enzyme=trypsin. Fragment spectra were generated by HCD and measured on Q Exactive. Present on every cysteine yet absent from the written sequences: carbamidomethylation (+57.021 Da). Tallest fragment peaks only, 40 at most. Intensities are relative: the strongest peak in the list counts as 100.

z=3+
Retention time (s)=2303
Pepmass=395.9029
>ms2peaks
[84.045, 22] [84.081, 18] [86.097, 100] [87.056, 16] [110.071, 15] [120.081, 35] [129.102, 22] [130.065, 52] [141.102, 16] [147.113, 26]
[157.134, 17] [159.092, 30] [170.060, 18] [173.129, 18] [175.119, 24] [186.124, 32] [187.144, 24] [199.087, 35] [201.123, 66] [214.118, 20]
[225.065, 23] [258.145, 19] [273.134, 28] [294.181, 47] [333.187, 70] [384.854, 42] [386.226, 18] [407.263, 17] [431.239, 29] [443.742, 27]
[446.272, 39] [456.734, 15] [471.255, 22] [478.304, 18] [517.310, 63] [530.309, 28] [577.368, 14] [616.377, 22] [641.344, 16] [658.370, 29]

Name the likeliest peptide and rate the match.
#1 NVTGVVVAIGTR | 99%

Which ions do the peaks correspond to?
86.10 Imm-L/I | 87.06 a1 | 175.12 y1 | 186.12 a2 | 214.12 b2 | 258.15 internal-VTG | 333.19 y3 | 446.27 y4 | 471.26 b5 | 517.31 y5 | 616.38 y6

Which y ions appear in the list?
y1, y3, y4, y5 and y6.

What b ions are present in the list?
b2 and b5.

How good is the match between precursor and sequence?
Referenced to the computed m/z of 395.9032, the error is -0.7 ppm.